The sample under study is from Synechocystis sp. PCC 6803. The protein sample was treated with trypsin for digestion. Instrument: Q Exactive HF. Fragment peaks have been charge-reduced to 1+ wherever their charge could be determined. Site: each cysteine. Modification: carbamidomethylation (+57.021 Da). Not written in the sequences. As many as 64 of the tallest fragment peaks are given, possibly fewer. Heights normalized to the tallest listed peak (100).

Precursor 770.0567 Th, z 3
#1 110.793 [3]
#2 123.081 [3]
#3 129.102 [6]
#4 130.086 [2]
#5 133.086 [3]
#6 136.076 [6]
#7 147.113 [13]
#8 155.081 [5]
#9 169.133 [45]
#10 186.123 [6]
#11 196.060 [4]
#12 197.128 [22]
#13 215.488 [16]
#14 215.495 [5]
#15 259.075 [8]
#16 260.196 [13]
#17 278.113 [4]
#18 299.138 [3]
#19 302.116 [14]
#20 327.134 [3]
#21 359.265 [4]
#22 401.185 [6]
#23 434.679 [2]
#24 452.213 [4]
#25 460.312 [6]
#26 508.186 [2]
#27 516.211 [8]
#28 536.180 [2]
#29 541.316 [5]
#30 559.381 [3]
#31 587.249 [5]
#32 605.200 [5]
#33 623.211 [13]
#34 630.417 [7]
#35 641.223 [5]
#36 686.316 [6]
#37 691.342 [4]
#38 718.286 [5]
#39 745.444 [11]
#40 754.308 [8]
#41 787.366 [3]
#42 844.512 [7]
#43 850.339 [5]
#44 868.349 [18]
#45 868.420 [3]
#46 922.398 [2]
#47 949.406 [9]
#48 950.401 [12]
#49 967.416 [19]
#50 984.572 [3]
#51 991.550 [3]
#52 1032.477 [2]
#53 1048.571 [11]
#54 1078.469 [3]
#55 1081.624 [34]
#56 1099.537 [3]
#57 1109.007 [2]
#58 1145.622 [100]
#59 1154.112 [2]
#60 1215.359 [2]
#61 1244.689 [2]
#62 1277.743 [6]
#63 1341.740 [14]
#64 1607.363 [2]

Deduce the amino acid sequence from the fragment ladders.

For the precursor at m/z 770.0567 in charge state 3+, the neutral mass is 2307.148 Da.

Take water plus a proton (19.018) as the start and read the y series from the C-terminus:
y1 147.113: +128.095 = K
y2 260.196: +113.083 = L/I
y3 359.265: +99.069 = V
y4 460.312: +101.047 = T
y5 559.381: +99.069 = V
y6 630.417: +71.036 = A
y7 745.444: +115.027 = D
y8 844.512: +99.068 = V
y9 991.550: +147.038 = M(+15.99)
y10 1048.571: +57.021 = G
y11 1145.622: +97.051 = P
y12 1244.689: +99.067 = V
y13 1341.740: +97.051 = P
From the final y ion to the full peptide (MH+): 966.42 = an unassigned stretch

b series, reading in from the N-terminus, initial value a proton (1.007):
b(n) 641.223: +640.216 = an unassigned stretch
b(n) 754.308: +113.085 = L/I
b(n) 868.349: +114.041 = N
b(n) 967.416: +99.067 = V

These steps get as far as <gap 640.216>LNVPVPGM(+15.99)VDAVTVLK, leaving the gaps open. Mass does not tell L from I, so L stands for either.

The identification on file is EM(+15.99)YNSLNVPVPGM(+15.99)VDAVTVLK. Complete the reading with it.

The gap of 640.216 is EM(+15.99)YNS, calculated 640.216.
Whole peptide: calculated 2307.149 Da, measured 2307.148.

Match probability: 99%
Fragment matches: [(147.113, "y1"), (260.196, "y2"), (359.265, "y3"), (460.312, "y4"), (559.381, "y5"), (630.417, "y6"), (745.444, "y7"), (844.512, "y8"), (991.550, "y9"), (1048.571, "y10"), (1145.622, "y11"), (1244.689, "y12"), (1341.740, "y13"), (641.223, "b5"), (754.308, "b6"), (868.349, "b7"), (967.416, "b8"), (129.102, "y1-H2O"), (130.086, "y1-NH3"), (984.572, "y10-CH4SO"), (1081.624, "y11-CH4SO"), (1277.743, "y13-CH4SO"), (259.075, "b2-H2O"), (536.180, "b4-H2O"), (623.211, "b5-H2O"), (850.339, "b7-H2O"), (949.406, "b8-H2O"), (1099.537, "b10-CH4SO"), (155.081, "internal PG"), (169.133, "internal VP-CO"), (197.128, "internal VP"), (278.113, "internal YN"), (302.116, "internal PGM(+15.99)"), (401.185, "internal VPGM(+15.99)"), (516.211, "internal PGM(+15.99)VD"), (587.249, "internal PGM(+15.99)VDA"), (136.076, "imm Y")]